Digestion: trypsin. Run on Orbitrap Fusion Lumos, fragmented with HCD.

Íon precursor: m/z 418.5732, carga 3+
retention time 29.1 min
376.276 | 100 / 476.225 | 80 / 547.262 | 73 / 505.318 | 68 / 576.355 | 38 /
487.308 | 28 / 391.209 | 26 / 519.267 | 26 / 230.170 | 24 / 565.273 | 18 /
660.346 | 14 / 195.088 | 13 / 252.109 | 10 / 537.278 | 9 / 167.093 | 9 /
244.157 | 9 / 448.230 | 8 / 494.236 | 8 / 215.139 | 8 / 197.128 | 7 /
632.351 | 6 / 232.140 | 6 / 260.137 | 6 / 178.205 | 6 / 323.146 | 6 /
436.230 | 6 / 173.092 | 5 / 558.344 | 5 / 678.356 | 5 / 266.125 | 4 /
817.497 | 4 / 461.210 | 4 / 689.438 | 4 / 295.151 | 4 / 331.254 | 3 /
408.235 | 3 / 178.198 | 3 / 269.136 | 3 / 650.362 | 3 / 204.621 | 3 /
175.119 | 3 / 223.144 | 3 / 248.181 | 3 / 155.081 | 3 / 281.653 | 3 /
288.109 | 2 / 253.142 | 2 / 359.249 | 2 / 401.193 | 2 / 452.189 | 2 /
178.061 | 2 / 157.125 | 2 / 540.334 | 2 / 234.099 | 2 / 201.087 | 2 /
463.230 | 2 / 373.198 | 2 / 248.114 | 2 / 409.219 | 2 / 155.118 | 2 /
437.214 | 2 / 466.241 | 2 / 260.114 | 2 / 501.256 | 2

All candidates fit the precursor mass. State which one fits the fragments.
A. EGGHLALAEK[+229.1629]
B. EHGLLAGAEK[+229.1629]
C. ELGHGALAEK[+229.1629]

(C)
Matches among the b and y ions: 7 for A, 6 for B and 9 for C.

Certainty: firm, 99%
Peak assignments: 167.09 GH-CO internal, 173.09 AE-CO internal, 195.09 GH internal, 201.09 AE internal, 215.14 a(2)+, 230.17 intact tag, 244.16 y(2)-H2O++, 252.11 GHG internal, 266.13 HGA internal, 323.15 GHGA internal, 359.25 y(1)-NH3+, 376.28 y(1)+, 409.22 a(4)+, 437.21 b(4)+, 466.24 a(5)+, 476.23 b(5)-H2O+, 487.31 y(2)-H2O+, 494.24 b(5)+, 505.32 y(2)+, 537.28 a(6)+, 547.26 b(6)-H2O+, 558.34 y(3)-H2O+, 565.27 b(6)+, 576.36 y(3)+, 650.36 a(7)+, 660.35 b(7)-H2O+, 678.36 b(7)+, 689.44 y(4)+, 817.50 y(6)+